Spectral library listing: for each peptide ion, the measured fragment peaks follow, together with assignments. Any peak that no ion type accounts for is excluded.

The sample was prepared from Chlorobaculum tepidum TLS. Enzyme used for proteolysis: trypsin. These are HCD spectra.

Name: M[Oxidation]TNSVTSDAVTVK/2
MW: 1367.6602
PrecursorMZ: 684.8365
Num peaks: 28
185.092 9 b2-CH4SO
201.123 5 internal VT
202.082 6 internal NS
221.095 20 a2
231.080 5 b2-H2O
246.181 13 y2
249.090 50 b2
345.122 7 b3-H2O
347.229 32 y3
363.134 11 b3
375.151 7 internal TSDA
386.166 5 b4-CH4SO
422.171 5 a4
432.155 15 b4-H2O
446.295 7 y4
450.166 6 b4
517.335 17 y5
602.316 5 y12-H2O²⁺
632.362 8 y6
675.830 4 precursor-H2O²⁺
719.395 25 y7
802.429 5 y8-H2O
820.441 100 y8
919.509 25 y9
1006.542 35 y10
1103.566 6 y11-NH3
1120.585 31 y11
1221.636 6 y12
How sure: 0.99